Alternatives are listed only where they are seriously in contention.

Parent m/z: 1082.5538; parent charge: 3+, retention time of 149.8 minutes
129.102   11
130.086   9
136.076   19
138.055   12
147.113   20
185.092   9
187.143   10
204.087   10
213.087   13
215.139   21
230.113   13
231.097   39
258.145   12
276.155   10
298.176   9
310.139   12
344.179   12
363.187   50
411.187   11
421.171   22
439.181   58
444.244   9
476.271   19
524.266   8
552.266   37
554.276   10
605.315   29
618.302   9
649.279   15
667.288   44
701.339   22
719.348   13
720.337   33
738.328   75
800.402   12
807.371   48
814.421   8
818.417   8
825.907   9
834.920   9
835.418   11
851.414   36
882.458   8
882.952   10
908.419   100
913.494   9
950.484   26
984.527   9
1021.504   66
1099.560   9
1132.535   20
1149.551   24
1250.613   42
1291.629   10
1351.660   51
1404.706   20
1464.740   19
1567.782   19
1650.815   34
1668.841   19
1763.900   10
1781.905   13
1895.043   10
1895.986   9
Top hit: (pyro)-QPTELDALVFGHLYTILTTQLTSDELSEK
P(correct): 99%
Precursor error: +0.1 ppm
Matched intensity: 86%
Bonds covered: 24 of 28
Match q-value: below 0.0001
Order not fixed by the main ion series: Q1-T3, F10-H12
Explained peaks:
* 908.419 = y8
* 738.328 = b7
* 1021.504 = y9
* 439.181 = b4
* 1351.660 = y12
* 363.187 = y3
* 807.371 = y7
* 667.288 = b6
* 1250.613 = y11
* 231.097 = int(TE)
* 552.266 = b5
* 851.414 = b8
* 1650.815 = b15-H2O
* 720.337 = y6
* 605.315 = y5
* 950.484 = b9
* 1149.551 = y10
* 421.171 = b4-H2O
* 215.139 = int(TI)
* 1404.706 = b13
* 147.113 = y1
* 1132.535 = y10-NH3
* 476.271 = y4
* 1567.782 = b14
* 1464.740 = y13
* 136.076 = Y immonium
* 649.279 = b6-H2O
* 230.113 = int(TQ)
* 1781.905 = b16
* 213.087 = int(TE-H2O)
* 344.179 = int(TEL)
* 310.139 = b3
* 258.145 = y2-H2O
* 129.102 = y1-H2O
* 411.187 = a4
* 835.418 = b15^2+i
* 276.155 = y2
* 1763.900 = b16-H2O
* 187.143 = int(TI-CO)
* 1291.629 = b12
* 882.952 = b16-NH3^2
* 825.907 = b15-H2O^2
* 130.086 = y1-NH3
* 834.920 = b15^2
* 444.244 = int(LTTQ)
* 882.458 = b16-H2O^2

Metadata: The analysed material came from Mus musculus. Experimental condition: genotype: wild type; material: kidney; extract: integral membrane fraction (carbonate-extracted); time: adult. Protease for the digest: trypsin.